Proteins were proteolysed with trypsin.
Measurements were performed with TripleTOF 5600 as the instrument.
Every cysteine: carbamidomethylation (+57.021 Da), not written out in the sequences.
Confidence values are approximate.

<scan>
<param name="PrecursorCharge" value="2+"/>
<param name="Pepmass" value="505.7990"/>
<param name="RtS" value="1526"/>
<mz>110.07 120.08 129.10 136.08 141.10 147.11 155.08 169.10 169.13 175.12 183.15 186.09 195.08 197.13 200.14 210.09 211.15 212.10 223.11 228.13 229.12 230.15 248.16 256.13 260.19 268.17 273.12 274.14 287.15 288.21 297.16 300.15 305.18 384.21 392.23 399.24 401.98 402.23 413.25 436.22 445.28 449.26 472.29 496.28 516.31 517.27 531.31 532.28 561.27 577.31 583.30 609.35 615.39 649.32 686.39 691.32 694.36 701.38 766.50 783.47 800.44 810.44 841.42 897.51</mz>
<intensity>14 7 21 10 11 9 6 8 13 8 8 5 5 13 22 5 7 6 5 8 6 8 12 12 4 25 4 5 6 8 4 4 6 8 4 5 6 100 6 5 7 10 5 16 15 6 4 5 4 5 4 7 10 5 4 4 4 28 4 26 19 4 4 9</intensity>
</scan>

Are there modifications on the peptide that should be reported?
No, there is none to report.

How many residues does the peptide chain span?
The peptide is 10 residues long.

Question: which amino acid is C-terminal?
K, lysine.

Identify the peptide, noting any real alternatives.
LPVALDPGTK
Confidence in the match: very high, 99%

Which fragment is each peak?
- y4, 402.23
- y7, 701.38
- int. PVA, 268.17
- y1-H2O, 129.10
- y8, 800.44
- int. PGT, 256.13
- y2, 248.16
- y9^2+, 449.26
- y1, 147.11
- y9, 897.51
- y2-H2O, 230.15
- a2, 183.15
- b2, 211.15
- y3, 305.18
- y5, 517.27
- int. ALD, 300.15